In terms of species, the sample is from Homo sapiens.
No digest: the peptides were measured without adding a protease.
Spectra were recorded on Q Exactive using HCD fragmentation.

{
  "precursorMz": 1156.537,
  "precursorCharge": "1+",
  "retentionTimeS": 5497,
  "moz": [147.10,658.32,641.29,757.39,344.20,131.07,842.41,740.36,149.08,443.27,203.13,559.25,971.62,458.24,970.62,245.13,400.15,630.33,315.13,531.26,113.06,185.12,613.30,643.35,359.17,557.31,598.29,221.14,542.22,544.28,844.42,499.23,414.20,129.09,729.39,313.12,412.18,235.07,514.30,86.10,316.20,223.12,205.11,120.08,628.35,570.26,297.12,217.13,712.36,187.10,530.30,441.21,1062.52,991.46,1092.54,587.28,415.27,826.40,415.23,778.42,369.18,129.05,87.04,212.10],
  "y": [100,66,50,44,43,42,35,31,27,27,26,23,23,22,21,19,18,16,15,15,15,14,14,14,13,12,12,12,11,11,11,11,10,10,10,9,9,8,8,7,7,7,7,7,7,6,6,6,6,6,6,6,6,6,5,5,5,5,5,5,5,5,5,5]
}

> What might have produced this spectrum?
AENPFVVSM[Oxidation]F
Probability: 0.85
Competing matches: AENPFVVSMY [0.15]
The fragments do not clearly separate these candidates.

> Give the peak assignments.
313.12: y2, 400.15: y3, 499.23: y4, 598.29: y5, 842.41: y7, 315.13: b3, 412.18: b4, 559.25: b5, 658.32: b6, 757.39: b7, 844.42: b8, 991.46: b9, 778.42: y7-64, 542.22: b5-17, 641.29: b6-17, 740.36: b7-17, 826.40: b8-18, 531.26: a5, 630.33: a6, 729.39: a7, 1092.54: precursor-64, 344.20: int PFV, 359.17: int NPF, 443.27: int PFVV, 458.24: int NPFV, 530.30: int PFVVS, 120.08: Imm-F

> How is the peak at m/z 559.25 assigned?
The ion b5 accounts for m/z 559.25: the first 5 residues (AENPF), charge 1+.

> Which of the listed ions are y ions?
y2, y3, y4, y5 and y7.